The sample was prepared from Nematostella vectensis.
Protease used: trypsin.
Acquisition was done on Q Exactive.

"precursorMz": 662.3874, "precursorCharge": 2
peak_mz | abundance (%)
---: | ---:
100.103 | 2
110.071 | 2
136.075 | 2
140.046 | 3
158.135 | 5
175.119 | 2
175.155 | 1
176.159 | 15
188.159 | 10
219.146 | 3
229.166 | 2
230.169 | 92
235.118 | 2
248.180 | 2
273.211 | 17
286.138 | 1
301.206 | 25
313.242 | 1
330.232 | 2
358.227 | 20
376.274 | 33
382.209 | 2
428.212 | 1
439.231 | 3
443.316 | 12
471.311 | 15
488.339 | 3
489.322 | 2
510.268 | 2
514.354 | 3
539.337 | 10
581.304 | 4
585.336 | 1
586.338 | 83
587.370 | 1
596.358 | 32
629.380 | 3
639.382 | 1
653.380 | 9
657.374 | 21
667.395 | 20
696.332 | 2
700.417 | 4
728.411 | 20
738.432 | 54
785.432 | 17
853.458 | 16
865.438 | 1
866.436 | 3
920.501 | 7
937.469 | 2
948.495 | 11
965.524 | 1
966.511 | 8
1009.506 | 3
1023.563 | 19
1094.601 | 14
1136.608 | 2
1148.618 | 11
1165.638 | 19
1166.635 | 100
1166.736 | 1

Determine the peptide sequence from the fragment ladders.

Precursor m/z 662.3874 at 2+ works out to 1322.760 Da neutral mass.

Beginning at water plus a proton (19.018), read the y ions from the C-terminus:
y1 376.274: +357.256 = K(+229.16)
y2 539.337: +163.063 = Y
y3 596.358: +57.021 = G
y4 667.395: +71.037 = A
y5 738.432: +71.037 = A
y6 853.458: +115.026 = D
y8 1023.563: +170.105 = a mass that would fit A + V, or G + L/I
Last y ion to MH+: 300.20 = A with the terminal +229.16

Beginning at a proton (1.007), read the b ions from the N-terminus:
b1 301.206: +300.199 = A with the terminal +229.16
b2 358.227: +57.021 = G
b3 471.311: +113.084 = L/I
b4 586.338: +115.027 = D
b5 657.374: +71.036 = A
b6 728.411: +71.037 = A
b7 785.432: +57.021 = G
b8 948.495: +163.063 = Y
Going from the last b ion to the whole peptide (MH+ minus water): 357.26 = K(+229.16)

With a calculated mass of 1322.760 Da, [TMT6plex]-AGLDAAGYK[TMT6plex] is the matched peptide. The masses do not tell L from I, so that choice is not read from the ladders.

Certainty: very high
Annotated peaks: intact tag = 230.17, b4 = 586.34, y5 = 738.43, y1 = 376.27, y3 = 596.36, b1 = 301.21, b5 = 657.37, b6 = 728.41, y4 = 667.40, b2 = 358.23, y8 = 1023.56, a1 = 273.21, b7 = 785.43, y6 = 853.46, b3 = 471.31, a3 = 443.32, b8 = 948.50, y2 = 539.34, parent-H2O^2+ = 653.38, a8 = 920.50, a6 = 700.42, a5 = 629.38, immonium Y = 136.08, a2 = 330.23, internal-GLD = 286.14